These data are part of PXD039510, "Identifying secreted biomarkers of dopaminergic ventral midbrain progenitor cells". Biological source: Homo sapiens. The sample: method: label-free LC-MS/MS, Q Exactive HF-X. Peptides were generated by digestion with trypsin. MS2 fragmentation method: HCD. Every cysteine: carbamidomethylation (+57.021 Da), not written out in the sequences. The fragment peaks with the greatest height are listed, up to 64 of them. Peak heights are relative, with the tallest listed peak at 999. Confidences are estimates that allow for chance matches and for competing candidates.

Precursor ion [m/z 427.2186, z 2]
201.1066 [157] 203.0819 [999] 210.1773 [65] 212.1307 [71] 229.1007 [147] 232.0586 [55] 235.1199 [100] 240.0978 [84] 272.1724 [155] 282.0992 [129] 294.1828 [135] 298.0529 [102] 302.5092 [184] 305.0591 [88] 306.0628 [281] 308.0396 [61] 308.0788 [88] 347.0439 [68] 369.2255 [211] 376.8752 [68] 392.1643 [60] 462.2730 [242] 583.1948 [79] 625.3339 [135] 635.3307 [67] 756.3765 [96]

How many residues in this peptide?
Peptide length = 7 residues.

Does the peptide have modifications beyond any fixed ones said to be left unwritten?
No, there is none to report.

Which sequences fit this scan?
PMYPAFK - 0.95

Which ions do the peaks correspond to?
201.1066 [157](a2) 203.0819 [999](?) 210.1773 [65](?) 212.1307 [71](?) 229.1007 [147](b2) 232.0586 [55](?) 235.1199 [100](?) 240.0978 [84](?) 272.1724 [155](?) 282.0992 [129](?) 294.1828 [135](y2) 298.0529 [102](?) 302.5092 [184](?) 305.0591 [88](?) 306.0628 [281](?) 308.0396 [61](?) 308.0788 [88](?) 347.0439 [68](?) 369.2255 [211](?) 376.8752 [68](?) 392.1643 [60](b3) 462.2730 [242](y4) 583.1948 [79](?) 625.3339 [135](y5) 635.3307 [67](?) 756.3765 [96](y6)

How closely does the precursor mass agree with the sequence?
We calculate m/z 427.2175, so the error is +2.6 ppm.

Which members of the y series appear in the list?
y2, y4, y5 and y6.